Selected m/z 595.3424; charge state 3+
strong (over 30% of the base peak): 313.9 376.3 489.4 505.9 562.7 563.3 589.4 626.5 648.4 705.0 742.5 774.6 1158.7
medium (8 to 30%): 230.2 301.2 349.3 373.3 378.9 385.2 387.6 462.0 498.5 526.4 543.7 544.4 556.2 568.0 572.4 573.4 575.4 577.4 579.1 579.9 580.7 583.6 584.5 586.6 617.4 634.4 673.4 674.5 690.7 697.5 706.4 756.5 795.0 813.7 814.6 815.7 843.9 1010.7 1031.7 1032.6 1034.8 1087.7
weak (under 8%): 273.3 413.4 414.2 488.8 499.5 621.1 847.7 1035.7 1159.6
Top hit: (+229.16)-APQFTPSEAHLK(+229.16) (0.99)
Mods: a TMT 6/10/11-plex tag on the N-terminus and a TMT 6/10/11-plex tag on K12; Error: +1.1 ppm; Share of listed intensity explained: 62%; Bonds covered: 8 of 11; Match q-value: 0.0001; Source protein: Histone-lysine N-methyltransferase 2B (KMT2B, Q9UMN6); Organism: Homo sapiens; Neutral mass: 1783.005 Da; Order taken from the database: P2-Q3, P6-E8
Matched peaks: y1 376.3 | b5 774.6 | y2 489.4 | y7++ 505.9 | b10++ 648.4 | y3 626.5 | b11++ 705.0 | precursor-H2O+++ 589.4 | y11++ 742.5 | b9 1158.7 | y3++ 313.9 | y7 1010.7 | b8++ 544.4 | b4 673.4 | y4++ 349.3 | b8 1087.7 | b3 526.4 | y4 697.5 | b1 301.2 | b5-H2O 756.5 | b4 isotope 674.5 | b9 isotope 1159.6 | a1 273.3 | y9-H2O++ 621.1

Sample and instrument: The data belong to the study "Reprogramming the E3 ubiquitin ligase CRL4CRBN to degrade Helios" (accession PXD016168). Organism(s): Homo sapiens. Experimental condition: run type: fraction series; strain: Jurkat; material: cells; health: T-cell acute lymphoblastic leukemia cell line; time: 4 hours; tmt channels: vehicle (DMSO) x3, ALV1 1 µM, ALV2 1 µM; fraction: 17. Proteolysis was carried out with trypsin. How were the spectra acquired? On Orbitrap Fusion Lumos, using CID. The fragment scans are low resolution (about ±0.5 m/z).